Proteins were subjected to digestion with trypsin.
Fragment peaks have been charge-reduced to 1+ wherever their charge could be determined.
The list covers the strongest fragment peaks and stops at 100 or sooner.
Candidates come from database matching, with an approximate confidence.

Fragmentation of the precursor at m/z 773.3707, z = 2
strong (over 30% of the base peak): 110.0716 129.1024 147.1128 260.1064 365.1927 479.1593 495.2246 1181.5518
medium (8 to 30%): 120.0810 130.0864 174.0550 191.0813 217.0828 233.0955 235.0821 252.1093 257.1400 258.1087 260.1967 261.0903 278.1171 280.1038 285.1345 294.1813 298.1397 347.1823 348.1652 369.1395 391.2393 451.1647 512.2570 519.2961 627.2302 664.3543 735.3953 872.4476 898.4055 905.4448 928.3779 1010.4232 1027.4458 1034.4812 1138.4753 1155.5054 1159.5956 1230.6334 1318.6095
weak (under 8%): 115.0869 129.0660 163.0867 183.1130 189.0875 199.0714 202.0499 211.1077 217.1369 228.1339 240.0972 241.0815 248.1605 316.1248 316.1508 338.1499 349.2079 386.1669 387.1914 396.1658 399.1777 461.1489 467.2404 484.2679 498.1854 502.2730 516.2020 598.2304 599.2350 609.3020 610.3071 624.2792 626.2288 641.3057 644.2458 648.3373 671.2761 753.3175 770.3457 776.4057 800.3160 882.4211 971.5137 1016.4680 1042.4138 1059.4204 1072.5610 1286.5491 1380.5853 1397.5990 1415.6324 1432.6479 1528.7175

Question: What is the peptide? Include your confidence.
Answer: INHFEEQEQMIK (prob. 99%)

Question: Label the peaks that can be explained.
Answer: 110.0716 -> imm. H, 120.0810 -> imm. F, 129.1024 -> y1-H2O, 130.0864 -> y1-NH3, 147.1128 -> y1, 211.1077 -> b2-NH3, 228.1339 -> b2, 240.0972 -> int. EQ-H2O, 252.1093 -> int. NH, 257.1400 -> int. HF-CO, 258.1087 -> int. EQ, 260.1064 -> int. QM, 260.1967 -> y2, 285.1345 -> int. HF, 347.1823 -> b3-H2O, 348.1652 -> b3-NH3, 365.1927 -> b3, 386.1669 -> int. QEQ, 391.2393 -> y3, 399.1777 -> int. NHF, 484.2679 -> a4, 502.2730 -> y4-NH3, 512.2570 -> b4, 519.2961 -> y4, 624.2792 -> b5-NH3, 641.3057 -> b5, 648.3373 -> y5, 753.3175 -> b6-NH3, 770.3457 -> b6, 898.4055 -> b7, 905.4448 -> y7, 1010.4232 -> b8-NH3, 1016.4680 -> y8-H2O, 1027.4458 -> b8, 1034.4812 -> y8, 1138.4753 -> b9-NH3, 1155.5054 -> b9, 1181.5518 -> y9, 1286.5491 -> b10, 1318.6095 -> y10, 1415.6324 -> y11-NH3, 1432.6479 -> y11

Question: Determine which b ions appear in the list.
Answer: b2, b3, b4, b5, b6, b7, b8, b9 and b10.

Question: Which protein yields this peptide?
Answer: Alpha-2-macroglobulin receptor-associated protein isoform X1 (LOC118269690, A0A9R0D5F7, Spodoptera frugiperda), residues 320 to 331.